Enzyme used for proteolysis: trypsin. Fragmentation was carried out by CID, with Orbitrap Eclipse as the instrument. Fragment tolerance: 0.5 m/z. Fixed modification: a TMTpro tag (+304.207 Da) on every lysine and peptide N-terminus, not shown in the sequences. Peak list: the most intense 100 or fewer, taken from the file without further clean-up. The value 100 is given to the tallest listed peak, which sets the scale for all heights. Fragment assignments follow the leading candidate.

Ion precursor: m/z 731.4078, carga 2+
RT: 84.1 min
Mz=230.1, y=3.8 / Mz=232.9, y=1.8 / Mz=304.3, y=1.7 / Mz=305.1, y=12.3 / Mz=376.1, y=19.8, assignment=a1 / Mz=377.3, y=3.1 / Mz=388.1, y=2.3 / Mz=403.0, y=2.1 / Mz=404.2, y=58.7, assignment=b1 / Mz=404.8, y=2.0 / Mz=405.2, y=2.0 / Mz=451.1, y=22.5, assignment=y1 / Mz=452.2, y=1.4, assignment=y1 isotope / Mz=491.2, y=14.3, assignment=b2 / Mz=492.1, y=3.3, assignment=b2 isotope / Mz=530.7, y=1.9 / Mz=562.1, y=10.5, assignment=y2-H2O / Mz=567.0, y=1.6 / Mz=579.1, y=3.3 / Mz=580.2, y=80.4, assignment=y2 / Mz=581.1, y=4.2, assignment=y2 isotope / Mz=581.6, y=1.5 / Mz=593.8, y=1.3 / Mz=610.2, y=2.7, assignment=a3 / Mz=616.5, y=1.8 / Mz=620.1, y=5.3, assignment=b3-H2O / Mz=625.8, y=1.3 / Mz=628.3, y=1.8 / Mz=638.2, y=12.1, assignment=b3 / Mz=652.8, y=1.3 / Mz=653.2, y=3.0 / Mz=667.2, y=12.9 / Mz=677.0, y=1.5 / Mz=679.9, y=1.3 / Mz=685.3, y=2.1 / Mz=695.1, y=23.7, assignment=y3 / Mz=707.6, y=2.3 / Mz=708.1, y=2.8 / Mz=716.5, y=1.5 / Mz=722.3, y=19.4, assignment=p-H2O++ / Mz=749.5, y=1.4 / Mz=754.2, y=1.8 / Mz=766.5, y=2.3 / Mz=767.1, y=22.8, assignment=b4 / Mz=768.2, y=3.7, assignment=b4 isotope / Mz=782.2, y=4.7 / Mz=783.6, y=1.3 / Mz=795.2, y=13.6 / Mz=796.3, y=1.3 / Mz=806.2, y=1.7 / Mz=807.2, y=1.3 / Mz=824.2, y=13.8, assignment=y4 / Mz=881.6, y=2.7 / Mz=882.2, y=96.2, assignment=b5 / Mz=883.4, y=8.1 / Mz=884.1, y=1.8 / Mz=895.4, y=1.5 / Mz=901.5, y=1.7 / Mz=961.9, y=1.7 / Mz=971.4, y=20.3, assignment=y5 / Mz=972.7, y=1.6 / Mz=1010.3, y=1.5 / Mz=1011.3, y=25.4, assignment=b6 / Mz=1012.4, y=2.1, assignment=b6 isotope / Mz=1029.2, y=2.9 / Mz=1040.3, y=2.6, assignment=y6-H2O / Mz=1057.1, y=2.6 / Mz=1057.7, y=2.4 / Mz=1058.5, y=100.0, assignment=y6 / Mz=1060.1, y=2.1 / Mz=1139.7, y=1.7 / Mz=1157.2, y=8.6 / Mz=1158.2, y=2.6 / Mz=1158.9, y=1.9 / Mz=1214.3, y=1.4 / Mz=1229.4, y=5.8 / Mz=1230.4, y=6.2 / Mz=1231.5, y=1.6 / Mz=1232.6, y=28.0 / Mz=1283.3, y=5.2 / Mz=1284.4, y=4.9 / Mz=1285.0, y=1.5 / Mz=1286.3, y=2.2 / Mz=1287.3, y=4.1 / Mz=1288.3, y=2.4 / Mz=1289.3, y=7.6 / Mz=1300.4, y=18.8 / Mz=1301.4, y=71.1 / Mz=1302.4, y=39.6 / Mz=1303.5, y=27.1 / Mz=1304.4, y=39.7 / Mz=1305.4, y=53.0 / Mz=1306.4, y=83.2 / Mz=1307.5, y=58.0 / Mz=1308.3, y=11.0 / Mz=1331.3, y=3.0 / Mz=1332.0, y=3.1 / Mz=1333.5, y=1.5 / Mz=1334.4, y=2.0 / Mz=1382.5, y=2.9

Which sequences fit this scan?
VSFEDEK
Conf.: very high
Other candidates: none

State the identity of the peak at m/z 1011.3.
The signal at m/z 1011.3 is annotated b6: the first 6 residues (VSFEDE), charge 1+.

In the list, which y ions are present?
y1, y2, y3, y4, y5 and y6.

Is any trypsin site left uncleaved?
No.

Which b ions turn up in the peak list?
b1, b2, b3, b4, b5 and b6.